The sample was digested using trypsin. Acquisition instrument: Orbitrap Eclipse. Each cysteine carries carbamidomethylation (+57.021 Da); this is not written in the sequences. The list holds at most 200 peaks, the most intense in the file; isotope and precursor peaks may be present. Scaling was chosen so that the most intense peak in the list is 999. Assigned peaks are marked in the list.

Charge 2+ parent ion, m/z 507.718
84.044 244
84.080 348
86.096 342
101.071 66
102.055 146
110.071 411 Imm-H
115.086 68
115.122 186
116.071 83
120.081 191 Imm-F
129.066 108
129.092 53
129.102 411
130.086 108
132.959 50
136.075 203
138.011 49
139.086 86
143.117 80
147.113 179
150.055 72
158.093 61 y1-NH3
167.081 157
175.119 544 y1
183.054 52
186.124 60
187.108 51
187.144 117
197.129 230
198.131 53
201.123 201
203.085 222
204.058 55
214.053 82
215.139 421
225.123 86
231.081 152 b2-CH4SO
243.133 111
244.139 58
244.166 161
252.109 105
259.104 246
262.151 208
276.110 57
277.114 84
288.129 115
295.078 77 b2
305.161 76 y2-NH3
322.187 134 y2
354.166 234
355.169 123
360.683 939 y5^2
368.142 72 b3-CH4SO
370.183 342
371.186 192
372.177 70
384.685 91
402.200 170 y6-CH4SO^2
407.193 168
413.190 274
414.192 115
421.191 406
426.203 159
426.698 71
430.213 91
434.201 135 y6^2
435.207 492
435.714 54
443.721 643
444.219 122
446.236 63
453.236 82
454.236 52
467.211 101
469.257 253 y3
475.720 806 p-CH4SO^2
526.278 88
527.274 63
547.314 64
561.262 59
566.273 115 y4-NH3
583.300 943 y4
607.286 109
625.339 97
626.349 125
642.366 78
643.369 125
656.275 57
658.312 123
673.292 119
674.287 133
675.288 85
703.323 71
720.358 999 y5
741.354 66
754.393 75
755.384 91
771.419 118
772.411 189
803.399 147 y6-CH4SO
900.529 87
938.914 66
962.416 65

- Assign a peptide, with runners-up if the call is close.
  M(+15.99)M(+15.99)HNFFR
Probability: 99%

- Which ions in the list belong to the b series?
  b2.